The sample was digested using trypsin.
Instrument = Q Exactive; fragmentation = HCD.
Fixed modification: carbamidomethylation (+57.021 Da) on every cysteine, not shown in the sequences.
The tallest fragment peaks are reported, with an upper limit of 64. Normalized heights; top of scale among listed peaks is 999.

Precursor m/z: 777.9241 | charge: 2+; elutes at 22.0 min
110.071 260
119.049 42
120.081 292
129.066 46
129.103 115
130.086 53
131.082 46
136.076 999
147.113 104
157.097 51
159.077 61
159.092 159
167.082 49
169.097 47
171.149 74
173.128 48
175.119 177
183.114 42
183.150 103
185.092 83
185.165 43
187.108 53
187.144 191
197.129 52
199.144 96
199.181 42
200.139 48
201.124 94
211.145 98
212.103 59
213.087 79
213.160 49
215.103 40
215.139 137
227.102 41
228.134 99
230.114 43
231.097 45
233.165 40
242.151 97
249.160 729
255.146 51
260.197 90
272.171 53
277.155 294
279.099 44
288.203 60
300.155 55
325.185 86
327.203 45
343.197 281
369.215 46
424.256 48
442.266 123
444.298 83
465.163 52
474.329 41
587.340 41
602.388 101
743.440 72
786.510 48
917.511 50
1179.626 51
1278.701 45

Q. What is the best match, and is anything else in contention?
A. YLVDYDAIGATIIK
Chance of being right: 99%

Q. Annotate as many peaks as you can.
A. imm Y 136.076 | a2 249.160 | b2 277.155 | internal IGAT 343.197 | y9-18^2 442.266 | y1-18 129.103 | y1 147.113 | y6 602.388 | internal AIG 242.151 | y2 260.197 | internal GAT-18 212.103 | internal DAI 300.155 | y1-17 130.086 | internal DYDA 465.163 | y11 1179.626 | y8 786.510 | y12 1278.701 | internal GAT 230.114 | y4 474.329